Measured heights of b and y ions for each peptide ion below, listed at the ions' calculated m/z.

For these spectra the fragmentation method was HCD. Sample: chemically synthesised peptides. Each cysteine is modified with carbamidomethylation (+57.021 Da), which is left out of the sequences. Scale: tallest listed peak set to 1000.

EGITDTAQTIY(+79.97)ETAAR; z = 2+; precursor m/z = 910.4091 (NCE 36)
Mz 175.12 Int 390 = y1
Mz 187.07 Int 290 = b2
Mz 246.16 Int 180 = y2
Mz 300.16 Int 60 = b3
Mz 317.19 Int 70 = y3
Mz 401.20 Int 50 = b4
Mz 418.24 Int 280 = y4
Mz 547.28 Int 80 = y5
Mz 790.31 Int 510 = y6
Mz 903.40 Int 430 = y7
Mz 1004.44 Int 1000 = y8
Mz 1132.50 Int 50 = y9
Mz 1203.54 Int 470 = y10
Mz 1304.59 Int 270 = y11
Mz 1419.62 Int 180 = y12
Mz 1520.66 Int 80 = y13

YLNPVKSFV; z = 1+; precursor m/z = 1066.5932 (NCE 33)
Mz 265.15 Int 80 = y2
Mz 277.15 Int 580 = b2
Mz 352.19 Int 30 = y3
Mz 391.20 Int 1000 = b3
Mz 480.28 Int 990 = y4
Mz 488.25 Int 410 = b4
Mz 579.35 Int 80 = y5
Mz 587.32 Int 240 = b5
Mz 676.40 Int 720 = y6
Mz 715.41 Int 60 = b6
Mz 790.45 Int 100 = y7
Mz 802.45 Int 370 = b7
Mz 903.53 Int 40 = y8
Mz 949.51 Int 110 = b8

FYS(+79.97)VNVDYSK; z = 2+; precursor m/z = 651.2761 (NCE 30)
Mz 147.11 Int 150 = y1
Mz 234.14 Int 250 = y2
Mz 311.14 Int 410 = b2
Mz 397.21 Int 350 = y3
Mz 478.14 Int 140 = b3
Mz 512.24 Int 430 = y4
Mz 577.74 Int 40 = y9^2
Mz 611.30 Int 300 = y5
Mz 691.25 Int 40 = b5
Mz 725.35 Int 1000 = y6
Mz 824.41 Int 320 = y7
Mz 905.34 Int 30 = b7
Mz 991.41 Int 660 = y8
Mz 1154.48 Int 30 = y9

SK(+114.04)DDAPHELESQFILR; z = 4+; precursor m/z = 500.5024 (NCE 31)
Mz 175.12 Int 210 = y1
Mz 201.15 Int 40 = y3^2
Mz 274.68 Int 70 = y4^2
Mz 288.20 Int 530 = y2
Mz 330.18 Int 100 = b2
Mz 401.29 Int 750 = y3
Mz 433.19 Int 70 = b7^2
Mz 441.87 Int 10 = b11^3
Mz 445.20 Int 50 = b3
Mz 497.71 Int 320 = b8^2
Mz 548.36 Int 1000 = y4
Mz 554.26 Int 270 = b9^2
Mz 560.23 Int 60 = b4
Mz 618.78 Int 480 = b10^2
Mz 631.27 Int 80 = b5
Mz 636.34 Int 20 = y10^2
Mz 662.29 Int 270 = b11^2
Mz 676.41 Int 30 = y5
Mz 720.39 Int 30 = y12^2
Mz 726.32 Int 110 = b12^2
Mz 763.45 Int 20 = y6
Mz 799.86 Int 40 = b13^2
Mz 865.38 Int 30 = b7
Mz 994.42 Int 80 = b8
Mz 1107.51 Int 20 = b9
Mz 1236.55 Int 20 = b10